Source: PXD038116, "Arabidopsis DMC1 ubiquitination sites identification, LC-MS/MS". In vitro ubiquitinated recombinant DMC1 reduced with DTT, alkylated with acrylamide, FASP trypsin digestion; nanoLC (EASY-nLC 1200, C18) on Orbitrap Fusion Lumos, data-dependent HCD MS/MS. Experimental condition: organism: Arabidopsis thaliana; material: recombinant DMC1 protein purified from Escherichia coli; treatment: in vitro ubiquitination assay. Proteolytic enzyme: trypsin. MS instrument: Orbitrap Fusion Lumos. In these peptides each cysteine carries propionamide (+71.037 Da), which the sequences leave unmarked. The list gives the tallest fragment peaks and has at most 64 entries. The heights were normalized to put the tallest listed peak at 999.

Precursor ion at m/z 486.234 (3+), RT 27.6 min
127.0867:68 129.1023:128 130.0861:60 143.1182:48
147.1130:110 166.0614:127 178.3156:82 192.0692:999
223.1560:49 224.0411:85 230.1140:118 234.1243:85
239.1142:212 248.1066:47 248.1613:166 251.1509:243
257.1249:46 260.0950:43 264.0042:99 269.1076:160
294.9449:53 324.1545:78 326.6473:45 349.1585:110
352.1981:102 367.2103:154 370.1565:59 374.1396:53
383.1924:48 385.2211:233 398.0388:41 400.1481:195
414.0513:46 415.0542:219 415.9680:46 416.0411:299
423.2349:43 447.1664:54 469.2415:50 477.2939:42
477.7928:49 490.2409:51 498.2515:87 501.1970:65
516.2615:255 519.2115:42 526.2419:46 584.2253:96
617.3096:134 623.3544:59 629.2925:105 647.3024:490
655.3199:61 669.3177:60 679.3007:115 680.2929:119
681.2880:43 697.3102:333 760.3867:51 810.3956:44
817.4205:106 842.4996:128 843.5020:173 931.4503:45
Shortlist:
1) IHTCNGLMMHTK: 99%
Mods: only the fixed ones
Monoisotopic mass: 1455.6785 Da
Intensity explained: 49%
Neutral mass: 1455.680 Da
Termini: one end was not made by the enzyme
Residues the ladder does not order: I1-H2, N5-G6
Assignments: 147.11 y1, 248.16 y2, 385.22 y3, 516.26 y4, 647.30 y5, 324.15 y5++, 760.39 y6, 931.45 y8, 251.15 b2, 352.20 b3, 526.24 b4, 697.31 b6, 349.16 b6++, 810.40 b7, 129.10 y1-H2O, 130.09 y1-NH3, 367.21 y3-H2O, 498.25 y4-H2O, 629.29 y5-H2O, 679.30 b6-H2O, 223.16 a2, 669.32 a6, 239.11 int. HT, 269.11 int. MH, 370.16 int. MHT, 400.15 int. MMH, 447.17 int. TCNG, 501.20 int. MMHT